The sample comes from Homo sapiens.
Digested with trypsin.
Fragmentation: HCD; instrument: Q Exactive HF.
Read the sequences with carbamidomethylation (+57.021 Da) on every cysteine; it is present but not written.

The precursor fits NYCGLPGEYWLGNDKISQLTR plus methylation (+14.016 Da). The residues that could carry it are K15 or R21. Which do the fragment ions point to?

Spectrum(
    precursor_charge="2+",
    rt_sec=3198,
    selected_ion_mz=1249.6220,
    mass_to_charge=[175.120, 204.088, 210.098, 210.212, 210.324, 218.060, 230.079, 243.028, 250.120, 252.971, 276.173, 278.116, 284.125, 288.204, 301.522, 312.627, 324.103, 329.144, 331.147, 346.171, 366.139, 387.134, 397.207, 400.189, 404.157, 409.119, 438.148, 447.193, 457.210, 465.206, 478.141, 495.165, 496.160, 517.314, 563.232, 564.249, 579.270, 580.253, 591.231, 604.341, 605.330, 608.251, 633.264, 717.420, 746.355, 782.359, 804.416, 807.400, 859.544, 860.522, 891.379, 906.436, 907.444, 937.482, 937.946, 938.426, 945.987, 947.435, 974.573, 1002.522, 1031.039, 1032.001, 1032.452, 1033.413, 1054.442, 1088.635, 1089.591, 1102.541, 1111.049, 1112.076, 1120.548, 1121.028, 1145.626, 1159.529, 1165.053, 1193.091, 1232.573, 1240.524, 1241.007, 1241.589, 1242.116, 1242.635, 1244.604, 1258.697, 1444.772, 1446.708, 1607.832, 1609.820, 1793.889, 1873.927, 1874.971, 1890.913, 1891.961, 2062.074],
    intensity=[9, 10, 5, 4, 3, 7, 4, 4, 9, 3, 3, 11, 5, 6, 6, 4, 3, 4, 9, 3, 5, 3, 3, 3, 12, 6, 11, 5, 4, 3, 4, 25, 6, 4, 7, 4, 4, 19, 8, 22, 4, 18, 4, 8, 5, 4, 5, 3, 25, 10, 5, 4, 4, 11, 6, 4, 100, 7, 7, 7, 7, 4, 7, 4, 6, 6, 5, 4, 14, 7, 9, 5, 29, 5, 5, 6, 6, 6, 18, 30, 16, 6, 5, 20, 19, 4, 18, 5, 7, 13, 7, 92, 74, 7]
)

y1 at 175.120, y5 at 604.341 and y6 at 717.420 can be matched with the modification on K15, but not with it on R21. The site is K15, that is, NYCGLPGEYWLGNDK(me)ISQLTR.

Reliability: high
Peak labels:
mz,ion
175.120,y1
218.060,CG internal
230.079,ND internal
250.120,a2
278.116,b2
284.125,PGE internal
324.103,YC internal
397.207,LPGE internal
438.148,b3
478.141,b4-NH3
495.165,b4
517.314,y4
580.253,a5
591.231,b5-NH3
604.341,y5
608.251,b5
633.264,PGEYW internal
717.420,y6
746.355,PGEYWL internal
804.416,y13++
859.544,y7
891.379,b8
937.482,y16-NH3++
945.987,y16++
974.573,y8
1002.522,y17++
1031.039,y18++
1054.442,b9
1102.541,y19-NH3++
1111.049,y19++
1145.626,y10
1240.524,b10
1258.697,y11
1444.772,y12
1607.832,y13
1793.889,y15
1873.927,y16-NH3